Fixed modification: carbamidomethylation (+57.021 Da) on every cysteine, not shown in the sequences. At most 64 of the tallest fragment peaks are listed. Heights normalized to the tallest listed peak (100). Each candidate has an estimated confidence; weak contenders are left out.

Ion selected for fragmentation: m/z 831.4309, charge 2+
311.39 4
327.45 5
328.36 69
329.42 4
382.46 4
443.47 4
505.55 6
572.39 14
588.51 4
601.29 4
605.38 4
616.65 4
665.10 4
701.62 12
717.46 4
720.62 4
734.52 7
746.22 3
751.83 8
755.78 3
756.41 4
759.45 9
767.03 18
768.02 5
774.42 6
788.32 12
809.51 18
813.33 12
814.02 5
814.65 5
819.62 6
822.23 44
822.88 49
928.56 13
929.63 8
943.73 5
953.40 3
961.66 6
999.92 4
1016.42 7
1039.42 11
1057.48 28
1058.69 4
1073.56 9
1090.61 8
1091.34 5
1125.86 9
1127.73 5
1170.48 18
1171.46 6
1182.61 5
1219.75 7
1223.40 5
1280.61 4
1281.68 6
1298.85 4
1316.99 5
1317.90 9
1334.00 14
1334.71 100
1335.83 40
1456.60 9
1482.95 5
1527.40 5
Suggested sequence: K(+6.02)AGTQIENIEEDFR(+6.02), probability 0.99
Mods: a heavy SILAC label on K1 and a heavy SILAC label on R14 | Monoisotopic mass: 1660.8459 Da | Precursor mass error: +0.8 ppm | Share of listed intensity explained: 63% | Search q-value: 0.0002 | Neutral mass: 1660.847 Da
Peak annotations:
328.36  y2 +FR(+6.02)
443.47  y3 +D
572.39  y4 +E
701.62  y5 +E
814.65  y6 +I
928.56  y7 +N
1057.48  y8 +E
1170.48  y9 +I
1298.85  y10 +Q
1456.60  y12 +GT
605.38  b6
734.52  b7 +E
961.66  b9 +NI
1090.61  b10 +E
1219.75  b11 +E
1334.71  b12 +D
311.39  y2-NH3
1039.42  y8-H2O
1280.61  y10-H2O
1281.68  y10-NH3
588.51  b6-NH3
717.46  b7-NH3
943.73  b9-H2O
1073.56  b10-NH3
822.88  p-H2O++
929.63  y7 13C
1171.46  y9 13C
1335.83  b12 13C

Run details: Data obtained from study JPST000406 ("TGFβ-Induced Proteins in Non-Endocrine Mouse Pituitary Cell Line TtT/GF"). The origin of the sample is Mus musculus. Recorded for this sample: strain: TtT/GF; material: cultured cells; silac mix: vehicle (light) and TGFβ (heavy); fraction: fraction 4. Protease: trypsin. The experiment used LTQ Orbitrap as its mass spectrometer. Fragments were measured at unit resolution, so match them within 0.5 m/z.